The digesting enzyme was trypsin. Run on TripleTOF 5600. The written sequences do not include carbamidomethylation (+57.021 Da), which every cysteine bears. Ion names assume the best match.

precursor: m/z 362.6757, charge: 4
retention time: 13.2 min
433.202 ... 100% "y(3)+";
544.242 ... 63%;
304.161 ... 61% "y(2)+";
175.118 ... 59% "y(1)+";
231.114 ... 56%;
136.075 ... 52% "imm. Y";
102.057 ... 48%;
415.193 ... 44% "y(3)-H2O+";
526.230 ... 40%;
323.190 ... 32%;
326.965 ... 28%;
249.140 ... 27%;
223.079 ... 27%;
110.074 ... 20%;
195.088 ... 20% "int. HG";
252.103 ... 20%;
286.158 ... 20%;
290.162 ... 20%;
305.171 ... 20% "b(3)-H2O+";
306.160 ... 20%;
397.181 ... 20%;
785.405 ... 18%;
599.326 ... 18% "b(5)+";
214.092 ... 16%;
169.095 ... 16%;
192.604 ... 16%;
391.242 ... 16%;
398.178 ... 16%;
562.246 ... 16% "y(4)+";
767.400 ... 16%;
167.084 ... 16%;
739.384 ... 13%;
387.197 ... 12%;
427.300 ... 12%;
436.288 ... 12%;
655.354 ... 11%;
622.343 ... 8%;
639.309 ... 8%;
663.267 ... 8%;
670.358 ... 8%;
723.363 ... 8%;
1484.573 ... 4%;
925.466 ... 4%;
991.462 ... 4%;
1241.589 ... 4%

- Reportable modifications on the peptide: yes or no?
  No, there is none to report.

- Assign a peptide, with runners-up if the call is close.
  KHGLYGETEEER
Match confidence: 99%

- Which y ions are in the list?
  y1, y2, y3 and y4.